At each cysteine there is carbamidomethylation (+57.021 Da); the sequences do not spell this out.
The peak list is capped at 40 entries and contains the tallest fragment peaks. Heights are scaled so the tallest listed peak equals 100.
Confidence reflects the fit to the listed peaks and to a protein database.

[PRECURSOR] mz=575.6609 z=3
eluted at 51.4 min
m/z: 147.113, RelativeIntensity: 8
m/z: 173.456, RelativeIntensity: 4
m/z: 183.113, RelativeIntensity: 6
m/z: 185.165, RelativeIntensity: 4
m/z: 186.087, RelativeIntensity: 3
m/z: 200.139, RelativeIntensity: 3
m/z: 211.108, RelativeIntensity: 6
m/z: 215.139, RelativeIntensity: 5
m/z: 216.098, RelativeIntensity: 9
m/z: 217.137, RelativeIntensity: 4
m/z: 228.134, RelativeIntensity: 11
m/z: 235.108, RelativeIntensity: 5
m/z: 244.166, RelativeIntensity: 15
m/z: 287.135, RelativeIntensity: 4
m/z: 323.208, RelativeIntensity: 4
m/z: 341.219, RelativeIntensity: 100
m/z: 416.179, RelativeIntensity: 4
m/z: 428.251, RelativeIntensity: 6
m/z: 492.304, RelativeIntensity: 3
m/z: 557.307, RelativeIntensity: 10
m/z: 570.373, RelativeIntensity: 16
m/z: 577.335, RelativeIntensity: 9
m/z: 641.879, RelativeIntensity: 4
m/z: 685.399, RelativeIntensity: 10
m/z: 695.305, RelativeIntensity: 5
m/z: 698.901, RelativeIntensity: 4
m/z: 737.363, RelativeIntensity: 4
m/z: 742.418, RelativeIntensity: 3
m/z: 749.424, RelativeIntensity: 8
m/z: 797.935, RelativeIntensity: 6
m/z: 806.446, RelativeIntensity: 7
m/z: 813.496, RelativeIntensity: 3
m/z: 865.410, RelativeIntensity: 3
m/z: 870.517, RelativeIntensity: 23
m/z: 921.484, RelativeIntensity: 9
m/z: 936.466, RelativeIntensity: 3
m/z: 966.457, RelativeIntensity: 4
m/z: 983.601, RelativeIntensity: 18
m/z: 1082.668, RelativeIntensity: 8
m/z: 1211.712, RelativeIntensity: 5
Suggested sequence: INTNAEVLGKN[Deamidated]GRPIK [almost certain]
Modifications: deamidation on N11 | Monoisotopic mass: 1723.9581 Da | Intensity explained: 41% | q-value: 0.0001 | Taxon: Fusobacterium nucleatum
Interpreted peaks: 870.517 y8, 983.601 y9, 570.373 y5, 228.134 b2, 685.399 y6, 749.424 y14++, 1082.668 y10, 147.113 y1, 806.446 y15++, 211.108 b2-NH3, 797.935 y15-NH3++, 1211.712 y11, 641.879 y12++, 416.179 int(TNAE), 287.135 int(TNA), 698.901 y13++, 200.139 a2, 813.496 y7, 492.304 y9++

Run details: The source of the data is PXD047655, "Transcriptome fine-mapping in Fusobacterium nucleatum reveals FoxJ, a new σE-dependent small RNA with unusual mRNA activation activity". The origin of the sample is Fusobacterium nucleatum subsp. nucleatum ATCC 23726. Experimental condition: strain: ATCC 23726; material: cells; genome: NZ_CP028109.1. The digestion used trypsin. Fragmentation was carried out by HCD, with Orbitrap Fusion as the instrument.